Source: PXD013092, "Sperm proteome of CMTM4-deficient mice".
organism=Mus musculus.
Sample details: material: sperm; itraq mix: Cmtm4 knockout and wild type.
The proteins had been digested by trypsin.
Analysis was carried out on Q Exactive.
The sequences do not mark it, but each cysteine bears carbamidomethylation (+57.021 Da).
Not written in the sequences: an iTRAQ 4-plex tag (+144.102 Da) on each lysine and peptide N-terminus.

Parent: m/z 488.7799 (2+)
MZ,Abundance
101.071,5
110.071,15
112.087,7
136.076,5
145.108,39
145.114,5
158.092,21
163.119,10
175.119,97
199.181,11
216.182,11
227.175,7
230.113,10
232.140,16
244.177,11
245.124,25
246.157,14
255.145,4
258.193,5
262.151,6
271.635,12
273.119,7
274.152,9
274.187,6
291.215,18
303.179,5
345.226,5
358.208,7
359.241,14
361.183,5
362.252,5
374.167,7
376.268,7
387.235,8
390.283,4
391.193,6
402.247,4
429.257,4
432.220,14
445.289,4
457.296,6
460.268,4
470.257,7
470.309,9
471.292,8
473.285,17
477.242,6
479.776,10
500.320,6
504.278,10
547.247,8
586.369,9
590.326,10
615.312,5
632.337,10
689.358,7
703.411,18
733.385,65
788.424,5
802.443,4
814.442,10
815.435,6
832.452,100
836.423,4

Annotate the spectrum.
y1 +R	175.119
y3 +TD	391.193
y4 +L	504.278
y5 +Q	632.337
y6 +T	733.385
b1 +V	244.177
b2 +T	345.226
b3 +Q	473.285
b4 +L	586.369
b6 +TD	802.443
y1-NH3	158.092
y2-NH3	273.119
y3-NH3	374.167
y5-NH3	615.312
a1	216.182
a3	445.289
p-H2O 2+	479.776
immonium Q	101.071
immonium R-NH3	112.087
cleaved tag	145.108

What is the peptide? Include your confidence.
VTQLTDR
Est. probability: 90%

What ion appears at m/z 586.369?
Assignment for m/z 586.369: b4, i.e. the first 4 residues (VTQL), charge 1+.